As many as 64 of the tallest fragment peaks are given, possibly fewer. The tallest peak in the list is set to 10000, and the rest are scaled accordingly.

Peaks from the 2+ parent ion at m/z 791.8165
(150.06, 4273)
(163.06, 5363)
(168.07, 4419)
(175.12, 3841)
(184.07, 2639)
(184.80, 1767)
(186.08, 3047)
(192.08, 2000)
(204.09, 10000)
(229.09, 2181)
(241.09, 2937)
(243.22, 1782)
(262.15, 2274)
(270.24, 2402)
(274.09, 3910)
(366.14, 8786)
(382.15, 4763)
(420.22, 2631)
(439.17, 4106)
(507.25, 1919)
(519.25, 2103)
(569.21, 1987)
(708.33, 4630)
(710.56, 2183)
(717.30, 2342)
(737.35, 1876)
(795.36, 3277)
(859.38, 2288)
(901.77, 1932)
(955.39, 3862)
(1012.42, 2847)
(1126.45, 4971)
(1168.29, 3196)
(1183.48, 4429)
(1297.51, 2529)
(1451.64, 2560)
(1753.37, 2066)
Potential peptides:
  GGGGGGGGGGGC(+57.02)SGSGSSASR - very strong
PTMs: carbamidomethylation on C12
Mass error: -0.1 ppm
Share of listed intensity explained: 39%
Bond coverage: 12 of 20
Measured neutral mass: 1581.618 Da
Peak labels:
mz,ion
175.12,y(1)
229.09,b(4)
262.15,y(2)
382.15,b(7)-H2O
420.22,y(4)
439.17,b(8)-H2O
507.25,y(5)
708.33,y(8)
795.36,y(9)
955.39,y(10)
1012.42,y(11)
1126.45,y(13)
1183.48,y(14)
1297.51,y(16)

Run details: Enzyme used for proteolysis: trypsin. MS/MS fragmentation: HCD.